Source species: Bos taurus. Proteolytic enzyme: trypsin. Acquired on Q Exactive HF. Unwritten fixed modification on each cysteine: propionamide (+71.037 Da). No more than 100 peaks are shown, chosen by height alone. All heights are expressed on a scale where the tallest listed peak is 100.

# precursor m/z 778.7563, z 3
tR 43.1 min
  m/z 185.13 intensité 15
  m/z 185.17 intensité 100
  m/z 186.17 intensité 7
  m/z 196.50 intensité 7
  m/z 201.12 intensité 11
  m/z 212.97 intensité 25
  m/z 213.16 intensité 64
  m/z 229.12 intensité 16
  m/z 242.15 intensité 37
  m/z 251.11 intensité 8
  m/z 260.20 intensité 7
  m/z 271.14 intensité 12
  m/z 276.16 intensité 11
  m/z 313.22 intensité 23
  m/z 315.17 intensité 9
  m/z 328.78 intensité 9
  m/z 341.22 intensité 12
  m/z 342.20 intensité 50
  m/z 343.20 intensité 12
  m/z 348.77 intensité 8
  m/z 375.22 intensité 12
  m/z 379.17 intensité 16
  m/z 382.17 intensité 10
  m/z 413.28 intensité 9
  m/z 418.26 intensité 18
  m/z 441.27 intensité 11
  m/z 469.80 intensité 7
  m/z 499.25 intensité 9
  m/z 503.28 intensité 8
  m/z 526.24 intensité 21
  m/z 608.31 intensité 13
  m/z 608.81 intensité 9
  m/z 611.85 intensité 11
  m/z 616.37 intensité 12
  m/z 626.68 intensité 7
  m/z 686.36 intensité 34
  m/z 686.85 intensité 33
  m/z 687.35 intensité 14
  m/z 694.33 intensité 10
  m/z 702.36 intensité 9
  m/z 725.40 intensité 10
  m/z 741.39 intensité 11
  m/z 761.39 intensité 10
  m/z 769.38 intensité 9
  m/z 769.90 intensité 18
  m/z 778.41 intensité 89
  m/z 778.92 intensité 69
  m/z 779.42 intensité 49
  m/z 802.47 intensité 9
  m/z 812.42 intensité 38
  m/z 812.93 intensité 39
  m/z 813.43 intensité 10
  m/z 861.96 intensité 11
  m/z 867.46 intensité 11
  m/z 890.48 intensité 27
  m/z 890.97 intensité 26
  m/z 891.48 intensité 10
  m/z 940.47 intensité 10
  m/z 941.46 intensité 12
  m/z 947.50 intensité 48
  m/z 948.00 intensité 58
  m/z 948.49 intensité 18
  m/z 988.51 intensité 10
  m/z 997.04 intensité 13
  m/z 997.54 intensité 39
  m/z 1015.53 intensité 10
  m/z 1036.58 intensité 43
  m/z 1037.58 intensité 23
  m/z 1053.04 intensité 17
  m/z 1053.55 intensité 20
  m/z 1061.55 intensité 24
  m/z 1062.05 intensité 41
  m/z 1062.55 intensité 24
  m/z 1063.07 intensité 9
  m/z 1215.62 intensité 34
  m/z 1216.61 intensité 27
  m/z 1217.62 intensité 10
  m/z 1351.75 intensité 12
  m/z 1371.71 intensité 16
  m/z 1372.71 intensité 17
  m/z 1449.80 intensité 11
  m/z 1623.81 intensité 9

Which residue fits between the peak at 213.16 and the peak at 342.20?
Between the peaks lies a gap of 129.04, matching glutamate (E), for which the residue mass is 129.04.

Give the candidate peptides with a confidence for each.
IVEVNGVCVEGKPHGEVVSAIK - 99%

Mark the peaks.
int. AI (185.13), a2 (185.17), a2 isotope (186.17), y4-NH3++ (201.12), b2 (213.16), int. VE (229.12), y2 (260.20), int. VNG (271.14), y3-H2O (313.22), b3 (342.20), b3 isotope (343.20), a4 (413.28), y4 (418.26), b4 (441.27), y14++ (725.40), y8 (802.47), y15++ (812.42), y15++ isotope (812.93), y15++ 2nd isotope (813.43), y16++ (861.96), y17++ (890.48), y17++ isotope (890.97), y17++ 2nd isotope (891.48), y18++ (947.50), y18++ isotope (948.00), y18++ 2nd isotope (948.49), y19-NH3++ (988.51), y19++ (997.04), y10 (1036.58), y10 isotope (1037.58), y20-NH3++ (1053.04), y20++ (1061.55), y20++ isotope (1062.05), y20++ 2nd isotope (1062.55), y14 (1449.80)